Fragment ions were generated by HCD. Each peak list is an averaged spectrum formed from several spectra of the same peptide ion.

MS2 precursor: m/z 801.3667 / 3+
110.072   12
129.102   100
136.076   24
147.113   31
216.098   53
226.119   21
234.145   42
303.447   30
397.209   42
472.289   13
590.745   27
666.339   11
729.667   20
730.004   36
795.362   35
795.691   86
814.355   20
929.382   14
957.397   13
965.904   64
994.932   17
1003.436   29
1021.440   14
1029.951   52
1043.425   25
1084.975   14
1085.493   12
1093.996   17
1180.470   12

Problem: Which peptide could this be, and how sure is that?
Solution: TNKKGNTSLYDHNDNTSDYSK (prob. 99%)

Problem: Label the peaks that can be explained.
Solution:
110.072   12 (Imm-H)
129.102   100 (y1-H2O)
136.076   24 (Imm-Y)
147.113   31 (y1)
216.098   53 (b2)
226.119   21 (unknown)
234.145   42 (y2)
303.447   30 (unknown)
397.209   42 (y3)
472.289   13 (b4)
590.745   27 (y10++)
666.339   11 (unknown)
729.667   20 (y19+++)
730.004   36 (y19+++ M+1)
795.362   35 (precursor-H2O+++)
795.691   86 (precursor-NH3+++)
814.355   20 (y7)
929.382   14 (y8)
957.397   13 (y17-NH3++)
965.904   64 (y17++)
994.932   17 (b18-NH3++)
1003.436   29 (b18++)
1021.440   14 (y18-NH3++)
1029.951   52 (y18++)
1043.425   25 (y9)
1084.975   14 (b19++)
1085.493   12 (y19-NH3++)
1093.996   17 (y19++)
1180.470   12 (y10)